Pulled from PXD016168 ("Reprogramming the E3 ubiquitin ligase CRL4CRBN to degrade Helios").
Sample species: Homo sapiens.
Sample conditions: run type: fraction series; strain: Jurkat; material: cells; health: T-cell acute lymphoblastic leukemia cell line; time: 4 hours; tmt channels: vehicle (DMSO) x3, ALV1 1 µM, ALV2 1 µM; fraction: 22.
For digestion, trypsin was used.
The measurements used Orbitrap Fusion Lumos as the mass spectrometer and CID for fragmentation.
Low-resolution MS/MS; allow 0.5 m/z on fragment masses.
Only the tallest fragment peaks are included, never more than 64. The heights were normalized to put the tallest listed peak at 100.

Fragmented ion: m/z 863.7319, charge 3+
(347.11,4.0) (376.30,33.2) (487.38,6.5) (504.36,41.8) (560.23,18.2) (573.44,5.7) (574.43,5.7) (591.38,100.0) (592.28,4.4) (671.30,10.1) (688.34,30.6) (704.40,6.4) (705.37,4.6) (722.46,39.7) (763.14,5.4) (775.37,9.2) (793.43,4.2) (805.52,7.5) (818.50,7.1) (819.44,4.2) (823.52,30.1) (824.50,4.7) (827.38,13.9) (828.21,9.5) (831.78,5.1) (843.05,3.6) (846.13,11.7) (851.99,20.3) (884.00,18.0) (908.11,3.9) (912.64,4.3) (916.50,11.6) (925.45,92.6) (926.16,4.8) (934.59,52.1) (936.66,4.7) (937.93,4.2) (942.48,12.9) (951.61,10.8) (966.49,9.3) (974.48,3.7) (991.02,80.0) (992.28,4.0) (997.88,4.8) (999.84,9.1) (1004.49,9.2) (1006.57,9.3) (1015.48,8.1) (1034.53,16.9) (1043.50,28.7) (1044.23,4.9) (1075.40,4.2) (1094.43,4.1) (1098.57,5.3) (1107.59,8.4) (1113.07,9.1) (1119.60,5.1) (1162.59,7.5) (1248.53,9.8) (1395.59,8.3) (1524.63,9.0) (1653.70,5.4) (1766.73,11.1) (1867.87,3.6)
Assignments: b2 (347.11), y1 (376.30), y2-NH3 (487.38), y2 (504.36), b4 (560.23), y3-H2O (573.44), y3 (591.38), y3 M+1 (592.28), b5-NH3 or y9++ (671.30), b5 (688.34), y4-H2O (704.40), y4 (722.46), b6 (775.37), y11++ (793.43), y5-H2O (805.52), b13-H2O++ (818.50), y5 (823.52), y5 M+1 (824.50), b13++ (827.38), b14++ (884.00), y13++ (908.11), b15-H2O++ (925.45), b15++ (934.59), y6 (936.66), y14-H2O++ (942.48), y14++ (951.61), b16-H2O++ (991.02), b16++ (999.84), b8 (1004.49), y15-H2O++ (1006.57), y15++ (1015.48), b17-H2O++ (1034.53), b17++ (1043.50), b18-H2O++ (1098.57), b18++ (1107.59), y17-H2O++ (1113.07), b9 (1119.60), b10 (1248.53), b11 (1395.59), b12 (1524.63), b13 (1653.70), b14 (1766.73), b15 (1867.87)
Proposed peptide: WC(+57.02)NVQSTQDEFEELTMSQK(+229.16) 99%
Theoretical neutral mass: 2588.1726 Da; Precursor error: +0.5 ppm; Matched intensity: 85%; Cleavages seen: 15 of 18; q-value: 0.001; Species: Homo sapiens; Precursor neutral mass: 2588.174 Da; Order not fixed by the main ion series: W1-C2, N3-V4, T7-Q8